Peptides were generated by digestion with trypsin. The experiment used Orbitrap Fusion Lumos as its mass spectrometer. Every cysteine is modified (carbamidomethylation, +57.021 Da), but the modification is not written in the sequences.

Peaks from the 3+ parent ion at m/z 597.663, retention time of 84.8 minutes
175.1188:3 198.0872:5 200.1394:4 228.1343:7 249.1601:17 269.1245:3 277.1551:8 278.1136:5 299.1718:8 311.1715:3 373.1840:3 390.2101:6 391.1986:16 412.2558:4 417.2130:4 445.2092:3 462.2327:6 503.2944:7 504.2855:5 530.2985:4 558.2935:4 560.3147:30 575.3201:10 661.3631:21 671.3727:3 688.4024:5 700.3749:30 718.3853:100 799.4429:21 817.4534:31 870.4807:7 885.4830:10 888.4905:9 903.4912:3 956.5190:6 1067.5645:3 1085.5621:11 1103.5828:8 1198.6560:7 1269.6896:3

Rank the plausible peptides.
1) LYNLALGGTAVGTGLNTR | firm

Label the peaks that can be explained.
718.3853 is y7 | 817.4534 is y8 | 700.3749 is y7-18 | 560.3147 is y5 | 661.3631 is y6 | 799.4429 is y8-18 | 249.1601 is a2 | 391.1986 is b3 | 1085.5621 is y12-18 | 885.4830 is b9-18 | 575.3201 is b5 | 888.4905 is y9 | 1103.5828 is y12 | 277.1551 is b2 | 299.1718 is int. NLA | 870.4807 is y9-18 | 228.1343 is int. NL | 1198.6560 is y13-18 | 503.2944 is y4 | 956.5190 is b10-18 | 390.2101 is y3 | 462.2327 is int. YNLA | 688.4024 is b6 | 504.2855 is b4 | 278.1136 is int. YN | 558.2935 is b5-17 | 412.2558 is int. NLAL | 200.1394 is int. NL-28 | 175.1188 is y1 | 903.4912 is b9 | 373.1840 is b3-18 | 1269.6896 is y14-18 | 671.3727 is b6-17

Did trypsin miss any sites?
None were missed.

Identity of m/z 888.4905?
The ion y9 accounts for m/z 888.4905: the last 9 residues (AVGTGLNTR), charge 1+.